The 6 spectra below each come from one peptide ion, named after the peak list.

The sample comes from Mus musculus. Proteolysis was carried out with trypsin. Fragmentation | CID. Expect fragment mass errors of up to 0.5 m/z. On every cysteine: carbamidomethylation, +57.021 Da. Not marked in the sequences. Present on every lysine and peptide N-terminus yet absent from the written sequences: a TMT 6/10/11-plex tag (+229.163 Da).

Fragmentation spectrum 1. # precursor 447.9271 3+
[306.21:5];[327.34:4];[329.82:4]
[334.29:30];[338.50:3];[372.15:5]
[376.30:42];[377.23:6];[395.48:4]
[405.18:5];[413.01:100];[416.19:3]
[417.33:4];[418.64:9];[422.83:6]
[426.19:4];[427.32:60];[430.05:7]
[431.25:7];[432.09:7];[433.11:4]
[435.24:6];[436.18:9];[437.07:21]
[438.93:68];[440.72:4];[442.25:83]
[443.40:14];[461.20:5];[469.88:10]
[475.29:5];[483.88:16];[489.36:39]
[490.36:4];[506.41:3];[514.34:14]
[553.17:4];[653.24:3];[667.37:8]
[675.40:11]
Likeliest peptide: AHDNWLK
Estimated probability: 0.90
Mods: only the fixed ones
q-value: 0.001
Neutral mass: 1340.759 Da
Ions assigned:
ion	m/z
b4++	334.29
y1+	376.30
y1+ 13C	377.23
b5++	427.32
precursor-H2O+++	442.25
b6++	483.88
y2+	489.36
y2+ 13C	490.36
b3+	553.17
b4+	667.37
y3+	675.40

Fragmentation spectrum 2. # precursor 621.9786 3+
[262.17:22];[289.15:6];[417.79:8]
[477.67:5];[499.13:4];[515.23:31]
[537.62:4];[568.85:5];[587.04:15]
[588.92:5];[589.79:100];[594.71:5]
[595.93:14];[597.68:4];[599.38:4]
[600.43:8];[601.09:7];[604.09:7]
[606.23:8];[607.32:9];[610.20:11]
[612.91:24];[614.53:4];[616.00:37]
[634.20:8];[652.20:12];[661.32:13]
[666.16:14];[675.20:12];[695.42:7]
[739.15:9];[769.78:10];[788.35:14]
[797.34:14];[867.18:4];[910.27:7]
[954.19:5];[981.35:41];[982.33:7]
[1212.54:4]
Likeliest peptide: AFGEYLSQSHPENR
Estimated probability: 0.99
Mods: only the fixed ones
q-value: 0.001
Neutral mass: 1862.914 Da
Ions assigned:
ion	m/z
y2+	289.15
y8++	477.67
b7++	499.13
y4+	515.23
b9-H2O++	597.68
a4+	606.23
y5+	652.20
b10-H2O++	666.16
b10++	675.20
y6+	739.15
b12++	788.35
b5+	797.34
y7+	867.18
b6+	910.27
y8+	954.19
b9+	1212.54

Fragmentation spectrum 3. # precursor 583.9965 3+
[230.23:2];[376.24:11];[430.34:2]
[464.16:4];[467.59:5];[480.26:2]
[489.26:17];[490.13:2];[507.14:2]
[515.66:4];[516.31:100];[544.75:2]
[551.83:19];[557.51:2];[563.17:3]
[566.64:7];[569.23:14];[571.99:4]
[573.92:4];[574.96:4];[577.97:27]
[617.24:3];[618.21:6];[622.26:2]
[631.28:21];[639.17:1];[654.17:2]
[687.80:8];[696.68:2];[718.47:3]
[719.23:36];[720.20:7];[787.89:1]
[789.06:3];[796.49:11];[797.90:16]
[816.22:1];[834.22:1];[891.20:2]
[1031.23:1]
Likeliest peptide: RSPTSTGDTELK
Estimated probability: 0.99
Mods: only the fixed ones
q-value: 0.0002
Neutral mass: 1748.968 Da
Ions assigned:
ion	m/z
y1+	376.24
y2+	489.26
y2+ 13C	490.13
b8++	516.31
b9++	566.64
precursor-H2O+++	577.97
y3+	618.21
b10++	631.28
b11++	687.80
y4+	719.23
y4+ 13C	720.20
y6+	891.20

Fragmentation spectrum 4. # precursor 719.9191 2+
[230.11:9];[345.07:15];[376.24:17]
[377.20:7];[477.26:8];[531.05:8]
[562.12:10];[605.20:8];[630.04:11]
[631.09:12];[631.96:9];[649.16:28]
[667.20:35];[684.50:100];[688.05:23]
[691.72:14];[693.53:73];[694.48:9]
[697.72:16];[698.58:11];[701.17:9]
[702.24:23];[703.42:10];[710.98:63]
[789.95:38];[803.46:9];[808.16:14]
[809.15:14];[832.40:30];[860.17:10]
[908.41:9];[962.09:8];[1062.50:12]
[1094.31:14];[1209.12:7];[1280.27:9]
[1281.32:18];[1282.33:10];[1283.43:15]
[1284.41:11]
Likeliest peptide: FANLDSSVK
Estimated probability: 0.98
Mods: only the fixed ones
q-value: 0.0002
Neutral mass: 1437.824 Da
Ions assigned:
ion	m/z
y1+	376.24
b3+ or y3+	562.12
y4+	649.16
precursor-H2O++	710.98
b6-NH3+ or y6-NH3+	860.17
y8+	1062.50

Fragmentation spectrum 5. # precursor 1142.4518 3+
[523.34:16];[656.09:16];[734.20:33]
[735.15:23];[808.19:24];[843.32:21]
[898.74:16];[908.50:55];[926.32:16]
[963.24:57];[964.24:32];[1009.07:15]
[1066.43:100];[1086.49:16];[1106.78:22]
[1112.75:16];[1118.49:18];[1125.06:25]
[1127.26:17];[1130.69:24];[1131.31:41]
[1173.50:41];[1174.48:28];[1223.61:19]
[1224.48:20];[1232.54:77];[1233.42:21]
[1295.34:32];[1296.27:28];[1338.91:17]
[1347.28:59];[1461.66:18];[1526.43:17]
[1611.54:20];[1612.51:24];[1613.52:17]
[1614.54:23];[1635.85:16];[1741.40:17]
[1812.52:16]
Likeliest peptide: CDNDNDCGDNSDEAGCSHSCSSTQFK
Estimated probability: 0.90
Mods: only the fixed ones
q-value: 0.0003
Neutral mass: 3424.334 Da
Ions assigned:
ion	m/z
y2+	523.34
b4+	734.20
y13++	843.32
b6+	963.24
b6+ 13C	964.24
y16++	1009.07
y17++	1066.43
y7+	1086.49
b18++	1127.26
y8+	1173.50
y8+ 13C	1174.48
b9+	1295.34
b9+ 13C	1296.27
b12+	1611.54
b12+ 13C	1612.51
y12+	1614.54

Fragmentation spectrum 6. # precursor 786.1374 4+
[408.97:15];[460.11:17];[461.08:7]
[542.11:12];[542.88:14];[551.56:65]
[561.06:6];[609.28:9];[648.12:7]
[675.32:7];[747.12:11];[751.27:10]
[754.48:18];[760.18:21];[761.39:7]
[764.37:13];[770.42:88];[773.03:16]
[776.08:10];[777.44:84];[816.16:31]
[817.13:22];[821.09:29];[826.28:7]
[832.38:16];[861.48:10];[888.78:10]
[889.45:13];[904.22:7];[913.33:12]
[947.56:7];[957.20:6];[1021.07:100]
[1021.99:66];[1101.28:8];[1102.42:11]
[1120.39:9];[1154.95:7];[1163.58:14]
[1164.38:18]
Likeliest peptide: EVLGQQGYIGHGGDPSSEPTSPASTPSTR
Estimated probability: 0.90
Mods: only the fixed ones
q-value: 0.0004
Neutral mass: 3140.520 Da
Ions assigned:
ion	m/z
y8++	408.97
y4+	460.11
y4+ 13C	461.08
y11++	551.56
y5+	561.06
y6+	648.12
y15++	751.27
y8+	816.16
b14++	821.09
b16++	913.33
b17-H2O++	947.56
b18++	1021.07
y22++	1101.28
b21++	1163.58